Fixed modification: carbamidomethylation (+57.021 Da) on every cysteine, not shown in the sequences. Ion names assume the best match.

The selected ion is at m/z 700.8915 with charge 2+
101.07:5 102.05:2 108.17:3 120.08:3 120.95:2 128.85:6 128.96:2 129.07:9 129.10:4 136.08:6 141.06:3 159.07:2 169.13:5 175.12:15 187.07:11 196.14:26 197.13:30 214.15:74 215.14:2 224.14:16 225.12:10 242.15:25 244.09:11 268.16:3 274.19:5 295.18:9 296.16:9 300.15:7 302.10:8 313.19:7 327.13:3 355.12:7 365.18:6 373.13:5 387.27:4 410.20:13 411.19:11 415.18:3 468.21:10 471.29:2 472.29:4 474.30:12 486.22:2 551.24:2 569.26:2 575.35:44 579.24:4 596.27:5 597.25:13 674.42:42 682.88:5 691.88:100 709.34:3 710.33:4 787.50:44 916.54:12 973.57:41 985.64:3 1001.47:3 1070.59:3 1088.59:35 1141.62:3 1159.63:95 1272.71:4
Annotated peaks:
175.12 y1
274.19 y2
387.27 y3
474.30 y4
575.35 y5
674.42 y6
787.50 y7
916.54 y8
973.57 y9
1088.59 y10
1159.63 y11
1272.71 y12
242.15 b2
313.19 b3
1070.59 y10-H2O
1141.62 y11-H2O
224.14 b2-H2O
225.12 b2-NH3
295.18 b3-H2O
296.16 b3-NH3
410.20 b4-H2O
411.19 b4-NH3
468.21 b5-NH3
596.27 b6-H2O
597.25 b6-NH3
709.34 b7-H2O
710.33 b7-NH3
101.07 a1
214.15 a2
691.88 prec-H2O(2+)
159.07 internal AD-CO
187.07 internal AD
244.09 internal ADG
300.15 internal IAD
302.10 internal DGE
373.13 internal ADGE
415.18 internal DGEL
102.05 imm. E
Candidates: {"QIADGELVTSLVR": "firm"}
Formula: C60H105N17O21
Theoretical neutral mass: 1399.7671 Da
Matched intensity: 83%
Bond coverage: 12 of 12
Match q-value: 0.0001
Stretches of unproven order: none

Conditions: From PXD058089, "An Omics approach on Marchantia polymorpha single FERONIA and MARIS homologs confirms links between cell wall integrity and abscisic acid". Biological source: Marchantia polymorpha. Sample conditions: run type: fraction series; material: thallus with rhizoids; pooled conditions: Tak-1, Tak-2, Mpfer-1, Mpmri-1; extract: strong cation exchange fractionation; fraction: SCX fraction 7. The proteins were cleaved with trypsin. Data were collected with HCD fragmentation on Q Exactive Plus.